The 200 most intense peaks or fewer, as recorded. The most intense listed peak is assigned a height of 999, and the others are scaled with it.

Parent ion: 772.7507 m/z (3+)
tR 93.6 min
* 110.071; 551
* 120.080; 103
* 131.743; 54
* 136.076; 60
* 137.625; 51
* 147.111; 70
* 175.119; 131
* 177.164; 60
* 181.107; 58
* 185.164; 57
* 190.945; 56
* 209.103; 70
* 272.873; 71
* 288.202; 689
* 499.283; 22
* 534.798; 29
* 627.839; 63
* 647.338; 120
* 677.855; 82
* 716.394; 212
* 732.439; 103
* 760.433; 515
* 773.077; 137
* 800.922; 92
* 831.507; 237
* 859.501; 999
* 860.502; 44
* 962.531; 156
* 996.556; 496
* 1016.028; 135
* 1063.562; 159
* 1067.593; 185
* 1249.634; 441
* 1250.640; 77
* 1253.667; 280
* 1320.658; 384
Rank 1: YRDVIIVHAGETFVLEADIR
Confidence: 90%
Other contenders: none in contention
Mods: none
Calculated monoisotopic mass: 2315.2274 Da
Explained intensity: 89%
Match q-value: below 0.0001
Protein's organism: Mus musculus
Measured neutral mass: 2315.230 Da
Stretches of unproven order: Y1-I5, G10-E11, F13-V14, L15-D18
Fragment ions: 175.12 is y1 | 288.20 is y2 | 716.39 is y6 | 962.53 is y8 | 1063.56 is y9 | 1249.63 is y11 | 1320.66 is y12 | 647.34 is b5 | 760.43 is b6 | 859.50 is b7 | 996.56 is b8 | 1067.59 is b9 | 1253.67 is b11 | 677.86 is b12(2+) | 800.92 is b14(2+) | 732.44 is a6 | 831.51 is a7 | 181.11 is internal-HA-28 | 209.10 is internal-HA | 110.07 is immonium H | 120.08 is immonium F | 136.08 is immonium Y | 860.50 is b7 iso1 | 1250.64 is y11 iso1

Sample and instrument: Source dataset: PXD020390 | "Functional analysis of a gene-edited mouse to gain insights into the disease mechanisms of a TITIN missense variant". The sample comes from Mus musculus. The study characterises a CRISPR-edited mouse carrying the titin A178D missense variant, which is linked to non-compaction and dilated cardiomyopathy, to find the disease mechanism. Unsupervised proteomics compared hearts from wild-type and homozygous A178D littermates, with the myofilament and cytoplasmic protein fractions analysed separately. Sample details: material: heart. For digestion, trypsin was used. Data acquired on Q Exactive.